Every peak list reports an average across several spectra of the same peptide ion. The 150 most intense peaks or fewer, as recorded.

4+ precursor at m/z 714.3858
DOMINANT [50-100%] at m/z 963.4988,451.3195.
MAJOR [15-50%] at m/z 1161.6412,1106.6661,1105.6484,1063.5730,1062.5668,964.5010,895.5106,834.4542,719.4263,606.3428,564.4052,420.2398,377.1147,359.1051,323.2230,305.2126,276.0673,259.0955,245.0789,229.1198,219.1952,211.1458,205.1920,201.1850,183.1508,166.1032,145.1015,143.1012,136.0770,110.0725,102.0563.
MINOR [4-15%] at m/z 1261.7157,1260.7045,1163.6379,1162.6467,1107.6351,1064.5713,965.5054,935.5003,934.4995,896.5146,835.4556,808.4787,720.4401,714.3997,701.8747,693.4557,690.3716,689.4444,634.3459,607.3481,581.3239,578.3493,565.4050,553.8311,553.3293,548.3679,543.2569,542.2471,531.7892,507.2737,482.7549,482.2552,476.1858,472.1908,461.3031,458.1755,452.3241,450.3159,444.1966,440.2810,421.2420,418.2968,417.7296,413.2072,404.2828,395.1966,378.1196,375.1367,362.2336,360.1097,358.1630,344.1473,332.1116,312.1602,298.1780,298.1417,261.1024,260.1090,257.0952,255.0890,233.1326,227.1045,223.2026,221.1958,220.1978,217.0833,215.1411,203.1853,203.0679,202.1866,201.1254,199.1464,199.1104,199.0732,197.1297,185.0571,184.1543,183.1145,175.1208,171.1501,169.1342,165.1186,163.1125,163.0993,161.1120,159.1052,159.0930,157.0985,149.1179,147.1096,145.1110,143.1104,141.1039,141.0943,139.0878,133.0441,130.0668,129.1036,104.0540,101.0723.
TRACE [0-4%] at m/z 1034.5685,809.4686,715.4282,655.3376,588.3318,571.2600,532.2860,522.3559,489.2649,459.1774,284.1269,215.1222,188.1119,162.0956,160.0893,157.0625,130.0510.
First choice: [iTRAQ8plex]-N[Deamidated]SVIDEVVVC[Carbamidomethyl]DTIPLSDEIK[iTRAQ8plex]
Est. probability: 99%
Modifications: an iTRAQ 8-plex tag on the N-terminus, deamidation on N1, carbamidomethylation on C10 and an iTRAQ 8-plex tag on K20; Formula: C110[13C]14H208N28[15N]2O43S; Theoretical neutral mass: 2853.5143 Da; Share of listed intensity explained: 48%; Bond coverage: 15 of 19; Protein's organism: Escherichia coli; Residues the ladder does not order: C10-I13, P14-L15
Peaks accounted for: 102.0563 = E immonium, 133.0441 = C(cam) immonium, 298.1780 = internal-PLS, 305.2126 = intact tag, 332.1116 = internal-SDE, 344.1473 = internal-DEV, 358.1630 = internal-IDE, 359.1051 = internal-C[Carbamidomethyl]DT-H2O, 360.1097 = internal-C[Carbamidomethyl]DT-H2O isotope, 375.1367 = internal-VC[Carbamidomethyl]D, 377.1147 = internal-C[Carbamidomethyl]DT, 378.1196 = internal-C[Carbamidomethyl]DT isotope, 413.2072 = internal-PLSD, 420.2398 = b(1), 421.2420 = b(1) isotope, 451.3195 = y(1), 452.3241 = y(1) isotope, 476.1858 = internal-VC[Carbamidomethyl]DT, 489.2649 = b(2)-H2O, 507.2737 = b(2), 542.2471 = internal-PLSDE, 543.2569 = internal-PLSDE isotope, 553.3293 = y(7) 2+, 553.8311 = y(7) 2+ isotope, 564.4052 = y(2), 565.4050 = y(2) isotope, 578.3493 = a(3), 588.3318 = b(3)-H2O, 606.3428 = b(3), 607.3481 = b(3) isotope, 655.3376 = internal-PLSDEI, 693.4557 = y(3), 714.3997 = prec 4+, 719.4263 = b(4), 720.4401 = b(4) isotope, 808.4787 = y(4), 809.4686 = y(4) isotope, 834.4542 = b(5), 835.4556 = b(5) isotope, 895.5106 = y(5), 896.5146 = y(5) isotope, 935.5003 = a(6), 963.4988 = b(6), 964.5010 = b(6) isotope, 965.5054 = b(6) 2nd isotope, 1034.5685 = a(7), 1062.5668 = b(7), 1063.5730 = b(7) isotope, 1064.5713 = b(7) 2nd isotope, 1105.6484 = y(7), 1106.6661 = y(7) isotope, 1161.6412 = b(8), 1162.6467 = b(8) isotope, 1163.6379 = b(8) 2nd isotope, 1260.7045 = b(9), 1261.7157 = b(9) isotope

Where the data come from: Organism of origin: Escherichia coli. Fragmented using HCD.